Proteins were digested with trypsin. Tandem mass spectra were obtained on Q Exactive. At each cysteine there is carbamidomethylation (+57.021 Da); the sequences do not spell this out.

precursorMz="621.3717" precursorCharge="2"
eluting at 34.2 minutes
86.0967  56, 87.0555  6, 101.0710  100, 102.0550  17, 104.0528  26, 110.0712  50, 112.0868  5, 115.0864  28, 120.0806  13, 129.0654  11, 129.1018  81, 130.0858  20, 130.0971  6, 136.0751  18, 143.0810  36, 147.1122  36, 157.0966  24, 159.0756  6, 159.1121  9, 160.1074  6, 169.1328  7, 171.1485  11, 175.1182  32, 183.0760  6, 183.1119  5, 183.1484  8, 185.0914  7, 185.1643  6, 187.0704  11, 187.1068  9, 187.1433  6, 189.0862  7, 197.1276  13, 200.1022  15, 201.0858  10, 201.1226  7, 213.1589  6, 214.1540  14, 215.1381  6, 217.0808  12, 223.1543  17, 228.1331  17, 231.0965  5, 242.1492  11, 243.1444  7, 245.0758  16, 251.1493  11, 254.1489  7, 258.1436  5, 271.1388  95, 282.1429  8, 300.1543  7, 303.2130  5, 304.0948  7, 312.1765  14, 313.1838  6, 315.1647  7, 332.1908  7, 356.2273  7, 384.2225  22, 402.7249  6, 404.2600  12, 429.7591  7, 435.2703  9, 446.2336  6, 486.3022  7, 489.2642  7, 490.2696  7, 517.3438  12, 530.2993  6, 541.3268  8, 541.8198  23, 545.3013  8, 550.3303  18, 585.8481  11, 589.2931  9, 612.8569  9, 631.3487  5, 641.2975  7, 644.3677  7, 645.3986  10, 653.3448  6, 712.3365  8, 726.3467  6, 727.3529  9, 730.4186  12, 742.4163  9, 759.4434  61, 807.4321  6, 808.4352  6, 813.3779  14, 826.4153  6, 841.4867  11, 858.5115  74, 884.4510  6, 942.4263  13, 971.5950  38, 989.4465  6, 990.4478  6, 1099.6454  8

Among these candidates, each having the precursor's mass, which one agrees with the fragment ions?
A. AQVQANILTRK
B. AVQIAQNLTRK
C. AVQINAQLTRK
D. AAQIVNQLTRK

Answer: D
The counts of b and y ions that match are 6 for A, 6 for B, 6 for C and 16 for D.

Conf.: near certain, 99%
Fragment assignments:
imm(L/I) 86.0967
imm(N) 87.0555
imm(Q) 101.0710
imm(R-NH3) 112.0868
a2 115.0864
y1-H2O 129.1018
y1-NH3 130.0858
b2 143.0810
y1 147.1122
internal IV-CO 185.1643
internal LT-CO 187.1433
internal LT-H2O 197.1276
internal AQ 200.1022
internal IV 213.1589
internal QI-CO 214.1540
internal LT 215.1381
internal QI 242.1492
a3 243.1444
b3 271.1388
y2 303.2130
internal AQI 313.1838
a4 356.2273
b4 384.2225
y3 404.2600
y7(2+) 429.7591
y8(2+) 486.3022
y4 517.3438
y9-H2O(2+) 541.3268
y9-NH3(2+) 541.8198
y9(2+) 550.3303
y10(2+) 585.8481
precursor-NH3(2+) 612.8569
y5 645.3986
y6-NH3 742.4163
y6 759.4434
y7-NH3 841.4867
y7 858.5115
y8 971.5950
y9 1099.6454